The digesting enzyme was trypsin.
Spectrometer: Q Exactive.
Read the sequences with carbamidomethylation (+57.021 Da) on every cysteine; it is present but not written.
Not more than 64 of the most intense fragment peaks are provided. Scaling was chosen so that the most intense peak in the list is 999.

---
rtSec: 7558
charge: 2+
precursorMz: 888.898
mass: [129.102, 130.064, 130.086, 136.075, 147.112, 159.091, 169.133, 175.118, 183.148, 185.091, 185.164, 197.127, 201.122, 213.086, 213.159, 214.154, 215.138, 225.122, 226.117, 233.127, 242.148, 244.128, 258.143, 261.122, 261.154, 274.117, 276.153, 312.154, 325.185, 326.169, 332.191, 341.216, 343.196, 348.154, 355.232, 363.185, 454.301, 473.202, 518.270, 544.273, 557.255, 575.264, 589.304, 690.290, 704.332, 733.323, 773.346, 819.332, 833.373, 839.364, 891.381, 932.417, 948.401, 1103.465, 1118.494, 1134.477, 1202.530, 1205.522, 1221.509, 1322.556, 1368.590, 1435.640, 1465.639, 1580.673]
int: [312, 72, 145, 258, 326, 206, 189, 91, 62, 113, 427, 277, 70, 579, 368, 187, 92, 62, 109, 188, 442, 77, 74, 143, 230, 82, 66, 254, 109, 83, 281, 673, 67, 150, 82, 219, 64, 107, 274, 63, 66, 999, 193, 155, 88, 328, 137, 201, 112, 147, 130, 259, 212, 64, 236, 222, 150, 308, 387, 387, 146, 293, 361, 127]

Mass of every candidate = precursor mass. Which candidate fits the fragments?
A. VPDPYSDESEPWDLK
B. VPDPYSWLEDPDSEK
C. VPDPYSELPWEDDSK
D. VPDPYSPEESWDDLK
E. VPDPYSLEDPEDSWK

VPDPYSWLEDPDSEK, candidate B.

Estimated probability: 0.99
Ion assignments:
| m/z | ion |
|---|---|
| 129.102 | y1-H2O |
| 130.086 | y1-NH3 |
| 136.075 | immonium Y |
| 147.112 | y1 |
| 159.091 | immonium W |
| 169.133 | a2 |
| 185.091 | internal PD-CO |
| 197.127 | b2 |
| 213.086 | internal PD |
| 233.127 | internal PY-CO |
| 258.143 | y2-H2O |
| 261.122 | internal PY |
| 274.117 | internal SW |
| 276.153 | y2 |
| 312.154 | b3 |
| 348.154 | internal PYS |
| 363.185 | y3 |
| 473.202 | internal PDPY |
| 557.255 | y5-H2O |
| 575.264 | y5 |
| 690.290 | y6 |
| 733.323 | y12++ |
| 819.332 | y7 |
| 839.364 | y14++ |
| 932.417 | y8 |
| 1118.494 | y9 |
| 1202.530 | b10 |
| 1205.522 | y10 |
| 1368.590 | y11 |
| 1465.639 | y12 |
| 1580.673 | y13 |
Probable second peptide in the scan: VLQLTSWDEDAWANK (2+), giving b2 213.159, y2 261.154, y3 332.191, b3 341.216, b4 454.301, y4 518.270, y5 589.304, y6 704.332, y7 833.373, y8 948.401, y9 1134.477, y10 1221.509, y11 1322.556, y12 1435.640